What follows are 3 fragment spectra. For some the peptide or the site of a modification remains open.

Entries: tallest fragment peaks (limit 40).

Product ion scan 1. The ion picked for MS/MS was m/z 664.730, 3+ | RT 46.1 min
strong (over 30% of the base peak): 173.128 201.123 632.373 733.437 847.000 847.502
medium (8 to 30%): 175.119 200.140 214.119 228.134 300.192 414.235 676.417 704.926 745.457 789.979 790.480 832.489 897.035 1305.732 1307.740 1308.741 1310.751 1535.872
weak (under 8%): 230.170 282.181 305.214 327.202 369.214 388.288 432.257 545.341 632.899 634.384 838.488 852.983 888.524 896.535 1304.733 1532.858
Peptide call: SLVNLGGSK(+304.21)SISISVAR 99%
Calculated monoisotopic mass: 1991.1700 Da; Bond coverage: 13 of 16; Organism: Homo sapiens; Order not shown by the fragments: S1-L2, S14-A16
Annotated peaks: 175.119 (y1), 432.257 (y4), 545.341 (y5), 632.373 (y6), 745.457 (y7), 832.489 (y8), 632.899 (y9++), 676.417 (y10++), 704.926 (y11++), 733.437 (y12++), 789.979 (y13++), 847.000 (y14++), 896.535 (y15++), 201.123 (b2), 300.192 (b3), 414.235 (b4), 838.488 (y14-NH3++), 282.181 (b3-H2O), 173.128 (a2), 200.140 (int. NL-CO), 214.119 (int. VN), 228.134 (int. NL), 327.202 (int. LVN), 634.384 (int. GGSK(+304.21)), 305.214 (cleaved tag), 790.480 (y13++ iso1), 847.502 (y14++ iso1), 897.035 (y15++ iso1)

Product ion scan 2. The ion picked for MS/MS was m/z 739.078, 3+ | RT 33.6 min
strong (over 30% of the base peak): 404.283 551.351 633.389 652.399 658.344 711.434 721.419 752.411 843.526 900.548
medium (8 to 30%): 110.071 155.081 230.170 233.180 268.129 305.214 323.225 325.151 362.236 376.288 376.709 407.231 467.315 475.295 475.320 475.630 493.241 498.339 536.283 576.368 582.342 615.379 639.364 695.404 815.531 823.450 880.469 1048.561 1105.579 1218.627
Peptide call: no peptide assigned

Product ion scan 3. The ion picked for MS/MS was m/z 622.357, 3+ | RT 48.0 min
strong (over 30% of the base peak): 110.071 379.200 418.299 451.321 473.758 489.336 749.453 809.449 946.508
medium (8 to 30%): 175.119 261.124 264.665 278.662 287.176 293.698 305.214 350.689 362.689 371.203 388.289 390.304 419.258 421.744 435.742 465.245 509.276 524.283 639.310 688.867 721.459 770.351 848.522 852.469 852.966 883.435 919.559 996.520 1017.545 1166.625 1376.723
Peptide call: (+304.21)-IAPYVAHN(-17.03)FNK(+304.21) 35%; (+304.21)-IAPYVAHNFN(-17.03)K(+304.21) 35%
Annotated peaks for the first candidate: 451.321 (y1), 809.449 (y4), 946.508 (y5), 473.758 (y5++), 1017.545 (y6), 509.276 (y6++), 1376.723 (y9), 688.867 (y9++), 418.299 (b1), 489.336 (b2), 749.453 (b4), 848.522 (b5), 919.559 (b6), 465.245 (y5-NH3++), 390.304 (a1), 721.459 (a4), 261.124 (int. PY), 110.071 (imm H), 305.214 (cleaved tag)

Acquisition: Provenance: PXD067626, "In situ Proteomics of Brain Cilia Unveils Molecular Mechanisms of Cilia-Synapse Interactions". The sample under study is from Mus musculus. Sample conditions: extract: streptavidin-enriched biotinylated proteins; fraction: fraction 1. Proteolysis was carried out with trypsin. Fragmented using HCD.